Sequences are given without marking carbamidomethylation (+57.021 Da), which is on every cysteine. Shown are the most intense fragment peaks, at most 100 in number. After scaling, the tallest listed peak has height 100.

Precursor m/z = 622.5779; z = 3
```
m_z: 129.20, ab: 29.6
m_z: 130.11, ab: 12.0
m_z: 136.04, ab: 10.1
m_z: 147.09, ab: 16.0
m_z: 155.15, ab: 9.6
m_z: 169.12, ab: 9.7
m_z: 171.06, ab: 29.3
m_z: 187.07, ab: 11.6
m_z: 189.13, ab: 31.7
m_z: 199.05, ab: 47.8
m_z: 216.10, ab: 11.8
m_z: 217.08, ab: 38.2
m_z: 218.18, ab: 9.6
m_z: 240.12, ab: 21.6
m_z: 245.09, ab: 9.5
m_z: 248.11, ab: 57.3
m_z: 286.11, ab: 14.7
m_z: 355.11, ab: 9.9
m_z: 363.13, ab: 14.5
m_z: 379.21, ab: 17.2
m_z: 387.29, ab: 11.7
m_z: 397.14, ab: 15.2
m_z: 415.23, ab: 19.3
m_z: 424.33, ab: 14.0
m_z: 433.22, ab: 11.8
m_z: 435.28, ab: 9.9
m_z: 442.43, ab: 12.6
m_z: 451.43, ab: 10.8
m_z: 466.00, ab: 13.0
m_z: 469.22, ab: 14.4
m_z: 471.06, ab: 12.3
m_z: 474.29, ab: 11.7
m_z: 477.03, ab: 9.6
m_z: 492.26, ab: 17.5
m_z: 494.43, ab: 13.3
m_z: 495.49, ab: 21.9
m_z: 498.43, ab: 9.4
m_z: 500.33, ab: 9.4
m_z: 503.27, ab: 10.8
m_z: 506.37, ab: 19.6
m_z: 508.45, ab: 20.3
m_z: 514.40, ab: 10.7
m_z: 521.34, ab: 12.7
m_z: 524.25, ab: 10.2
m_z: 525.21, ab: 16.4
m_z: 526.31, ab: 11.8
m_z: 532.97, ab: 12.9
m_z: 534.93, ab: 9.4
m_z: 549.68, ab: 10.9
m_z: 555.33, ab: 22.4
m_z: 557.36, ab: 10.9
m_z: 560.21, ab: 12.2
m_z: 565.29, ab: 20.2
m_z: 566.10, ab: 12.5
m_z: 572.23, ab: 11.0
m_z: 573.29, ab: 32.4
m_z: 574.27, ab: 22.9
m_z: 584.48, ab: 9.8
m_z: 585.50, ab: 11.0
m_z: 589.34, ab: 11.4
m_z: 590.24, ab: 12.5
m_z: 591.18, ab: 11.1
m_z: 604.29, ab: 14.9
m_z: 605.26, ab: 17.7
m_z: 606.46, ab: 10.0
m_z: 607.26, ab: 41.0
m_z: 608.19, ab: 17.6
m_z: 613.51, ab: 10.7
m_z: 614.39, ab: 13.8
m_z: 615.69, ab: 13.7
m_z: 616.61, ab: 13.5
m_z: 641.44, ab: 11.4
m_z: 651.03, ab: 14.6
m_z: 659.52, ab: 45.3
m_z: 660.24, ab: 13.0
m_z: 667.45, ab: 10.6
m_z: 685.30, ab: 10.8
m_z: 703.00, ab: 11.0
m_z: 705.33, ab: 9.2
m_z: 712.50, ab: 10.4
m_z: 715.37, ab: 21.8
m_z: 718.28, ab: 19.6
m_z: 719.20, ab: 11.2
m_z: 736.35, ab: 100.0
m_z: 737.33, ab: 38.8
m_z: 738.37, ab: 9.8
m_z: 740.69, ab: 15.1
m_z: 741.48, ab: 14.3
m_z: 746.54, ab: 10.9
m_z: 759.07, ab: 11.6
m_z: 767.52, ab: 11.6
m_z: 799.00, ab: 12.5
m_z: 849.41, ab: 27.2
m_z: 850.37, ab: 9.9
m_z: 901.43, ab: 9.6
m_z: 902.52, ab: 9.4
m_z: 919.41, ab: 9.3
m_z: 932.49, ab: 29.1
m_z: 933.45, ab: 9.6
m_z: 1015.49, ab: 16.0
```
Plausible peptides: {"ESSESTNT[+79.9663]TIEDEDTK": 0.40, "ESSESTNTT[+79.9663]IEDEDTK": 0.25, "ESSES[+79.9663]TNTTIEDEDTK": 0.15, "ESSEST[+79.9663]NTTIEDEDTK": 0.15}
Localization is not certain.
Taxon: Homo sapiens
Neutral mass: 1864.712 Da
Matched peaks, taking the likeliest candidate: 736.35 = y(6) | 248.11 = y(2) | 199.05 = b(2)-H2O | 607.26 = y(5) | 737.33 = y(6) 13C | 217.08 = b(2) | 189.13 = a(2) | 849.41 = y(7) | 718.28 = b(7)-NH3 or y(6)-H2O | 608.19 = y(5) 13C | 492.26 = y(4) | 147.09 = y(1) | 286.11 = b(3)-H2O | 363.13 = y(3) | 433.22 = b(4) | 850.37 = y(7) 13C | 919.41 = b(9)-H3PO4

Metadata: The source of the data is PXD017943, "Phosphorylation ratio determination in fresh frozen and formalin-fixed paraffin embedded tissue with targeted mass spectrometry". The analysed material came from Homo sapiens. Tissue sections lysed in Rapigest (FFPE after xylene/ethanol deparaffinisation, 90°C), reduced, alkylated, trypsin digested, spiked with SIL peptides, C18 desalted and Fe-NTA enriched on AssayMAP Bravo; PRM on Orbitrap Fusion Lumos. Sample conditions: material: fresh frozen brain tissue; clinical group: normal brain. Measured on Orbitrap Fusion Lumos. The fragment scans are low resolution (about ±0.5 m/z).